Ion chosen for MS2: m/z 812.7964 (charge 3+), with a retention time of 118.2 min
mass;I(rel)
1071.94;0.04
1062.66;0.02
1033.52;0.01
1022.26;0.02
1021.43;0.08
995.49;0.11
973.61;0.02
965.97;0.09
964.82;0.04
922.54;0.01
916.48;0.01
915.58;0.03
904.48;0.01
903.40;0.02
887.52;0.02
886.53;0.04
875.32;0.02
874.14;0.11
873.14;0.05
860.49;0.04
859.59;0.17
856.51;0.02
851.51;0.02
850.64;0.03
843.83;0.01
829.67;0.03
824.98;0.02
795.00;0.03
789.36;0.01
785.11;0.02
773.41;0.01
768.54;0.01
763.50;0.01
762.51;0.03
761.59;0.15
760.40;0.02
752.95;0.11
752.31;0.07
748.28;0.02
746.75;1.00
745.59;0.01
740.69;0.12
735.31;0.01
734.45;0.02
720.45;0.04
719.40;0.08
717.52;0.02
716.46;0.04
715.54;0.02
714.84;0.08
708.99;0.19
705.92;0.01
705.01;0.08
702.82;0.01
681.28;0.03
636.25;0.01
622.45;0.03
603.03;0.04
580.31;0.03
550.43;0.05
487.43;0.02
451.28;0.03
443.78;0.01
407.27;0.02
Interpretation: [TMTpro]-GAILNISSGSGM[Oxidation]LPVPLLTIY
Match probability: 90%
Molecular formula: C105[13C]7H187N23[15N]2O32S | Matched intensity: 18% | Bond coverage: 5 of 20 | Residues the ladder does not order: G1-I6, S7-S10, G11-M12, P14-V15, P16-Y21
Fragment annotation: b10++ (603.03), b12++ (705.01), y6 (719.40), y6 isotope (720.45), b13++ (761.59), b15++ (859.59), b6 (886.53), b6 isotope (887.52), y8 (915.58), y8 isotope (916.48)

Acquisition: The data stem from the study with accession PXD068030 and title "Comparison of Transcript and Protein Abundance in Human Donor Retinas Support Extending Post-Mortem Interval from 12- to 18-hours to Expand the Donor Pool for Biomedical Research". organism=Homo sapiens. Sample details: material: retina (macular punch inferior to fovea); mixed in multiplex: post-mortem interval 12 h and 18 h, 7 donors; fraction: high pH fraction 34% acetonitrile. Peptides were generated by digestion with trypsin. Spectra were recorded on Orbitrap Eclipse using CID fragmentation. The fragment scans are low resolution (about ±0.5 m/z).